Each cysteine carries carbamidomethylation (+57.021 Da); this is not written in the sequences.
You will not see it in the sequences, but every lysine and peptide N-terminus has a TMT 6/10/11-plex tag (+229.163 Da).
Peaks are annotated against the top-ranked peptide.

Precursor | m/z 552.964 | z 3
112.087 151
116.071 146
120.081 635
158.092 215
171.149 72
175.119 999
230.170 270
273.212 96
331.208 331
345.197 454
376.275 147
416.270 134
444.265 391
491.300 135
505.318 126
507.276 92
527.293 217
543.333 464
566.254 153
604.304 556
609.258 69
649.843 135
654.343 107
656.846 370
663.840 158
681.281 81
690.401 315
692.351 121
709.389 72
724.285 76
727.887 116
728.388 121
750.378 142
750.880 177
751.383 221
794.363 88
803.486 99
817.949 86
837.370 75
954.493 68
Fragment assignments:
m/z 175.119: y1
m/z 331.208: y3
m/z 604.304: y6
m/z 656.846: y12(2+)
m/z 345.197: b1
m/z 444.265: b2
m/z 543.333: b3
m/z 690.401: b4
m/z 803.486: b5
m/z 158.092: y1-NH3
m/z 724.285: y7-NH3
m/z 837.370: y8-NH3
m/z 416.270: a2
m/z 112.087: imm. R-NH3
m/z 120.081: imm. F
m/z 230.170: whole tag
Proposed peptide: DVVFLLDGSEGVR + a sodium ion in place of a proton (+21.982 Da) (site open) - highly likely
Protein's organism: Homo sapiens

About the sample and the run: Sample origin: Homo sapiens. Protein cleavage by trypsin. Mass spectrometer: Q Exactive. Fragmentation method: HCD.